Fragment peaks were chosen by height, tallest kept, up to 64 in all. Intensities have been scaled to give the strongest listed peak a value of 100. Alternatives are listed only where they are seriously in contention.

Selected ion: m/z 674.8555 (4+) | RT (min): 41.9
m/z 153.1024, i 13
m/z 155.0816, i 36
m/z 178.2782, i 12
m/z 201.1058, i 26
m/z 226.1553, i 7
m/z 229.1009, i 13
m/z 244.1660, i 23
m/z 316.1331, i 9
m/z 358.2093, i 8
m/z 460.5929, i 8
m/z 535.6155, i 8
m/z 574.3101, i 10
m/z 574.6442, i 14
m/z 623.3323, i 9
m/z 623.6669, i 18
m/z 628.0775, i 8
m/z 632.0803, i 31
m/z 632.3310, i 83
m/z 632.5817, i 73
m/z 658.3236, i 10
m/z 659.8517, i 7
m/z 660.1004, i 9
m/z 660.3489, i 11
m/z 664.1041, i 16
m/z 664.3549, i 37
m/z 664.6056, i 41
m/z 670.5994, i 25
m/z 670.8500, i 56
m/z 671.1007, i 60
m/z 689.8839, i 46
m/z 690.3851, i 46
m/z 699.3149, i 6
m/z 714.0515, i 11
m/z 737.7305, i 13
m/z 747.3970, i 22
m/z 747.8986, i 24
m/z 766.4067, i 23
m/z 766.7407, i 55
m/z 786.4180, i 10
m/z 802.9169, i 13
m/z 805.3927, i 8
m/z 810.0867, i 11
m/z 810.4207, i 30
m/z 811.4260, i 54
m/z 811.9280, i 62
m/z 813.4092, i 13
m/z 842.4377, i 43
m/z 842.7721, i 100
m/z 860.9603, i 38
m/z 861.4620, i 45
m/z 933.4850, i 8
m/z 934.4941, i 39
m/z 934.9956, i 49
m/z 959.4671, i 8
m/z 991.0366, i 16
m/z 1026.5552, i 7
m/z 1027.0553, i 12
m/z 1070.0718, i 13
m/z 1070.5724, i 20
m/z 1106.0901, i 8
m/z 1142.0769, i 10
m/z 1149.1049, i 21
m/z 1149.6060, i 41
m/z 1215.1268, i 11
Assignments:
m/z 226.1553: y2-H2O
m/z 244.1660: y2
m/z 316.1331: internal PMS
m/z 358.2093: y3
m/z 574.3101: y14³⁺
m/z 574.6442: y14³⁺+i
m/z 623.3323: y15³⁺
m/z 623.6669: y15³⁺+i
m/z 632.0803: y22⁴⁺
m/z 632.3310: y22⁴⁺+i
m/z 632.5817: y22⁴⁺+2i
m/z 670.5994: p-NH3⁴⁺
m/z 670.8500: p-NH3⁴⁺+i
m/z 671.1007: p-NH3⁴⁺+2i
m/z 689.8839: y11²⁺
m/z 690.3851: y11²⁺+i
m/z 699.3149: b7-NH3
m/z 747.3970: y12²⁺
m/z 747.8986: y12²⁺+i
m/z 766.4067: y20³⁺
m/z 766.7407: y20³⁺+i
m/z 802.9169: y13-NH3²⁺
m/z 810.0867: y21³⁺
m/z 810.4207: y21³⁺+i
m/z 811.4260: y13²⁺
m/z 811.9280: y13²⁺+i
m/z 842.4377: y22³⁺
m/z 842.7721: y22³⁺+i
m/z 860.9603: y14²⁺
m/z 861.4620: y14²⁺+i
m/z 934.4941: y15²⁺
m/z 934.9956: y15²⁺+i
m/z 959.4671: b9-NH3
m/z 991.0366: y16²⁺
m/z 1026.5552: y17²⁺
m/z 1027.0553: y17²⁺+i
m/z 1070.0718: y18²⁺
m/z 1070.5724: y18²⁺+i
m/z 1149.1049: y20²⁺
m/z 1149.6060: y20²⁺+i
Proposed sequence: [Carbamyl]-KPMSASALFVQDHRPQFLIENPK
Match confidence: moderate, 65%
Other possibilities: K[Carbamyl]PMSASALFVQDHRPQFLIENPK (very weak, 5%)
The doubt is over which residue is modified.
Measured neutral mass: 2695.393 Da

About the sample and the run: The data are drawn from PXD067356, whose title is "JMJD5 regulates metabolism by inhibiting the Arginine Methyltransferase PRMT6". Organisms in this study: Homo sapiens and Mus musculus. PAC digest on HILIC beads (KingFisher) with trypsin; nanoLC on 25 cm Aurora C18 column, 70 min gradient; Orbitrap Fusion Lumos, DIA mode (45 windows). Sample conditions: genotype: JMJD5 catalytically dead mutant. Protease for the digest: trypsin. Which instrument and fragmentation? Orbitrap Fusion Lumos and HCD.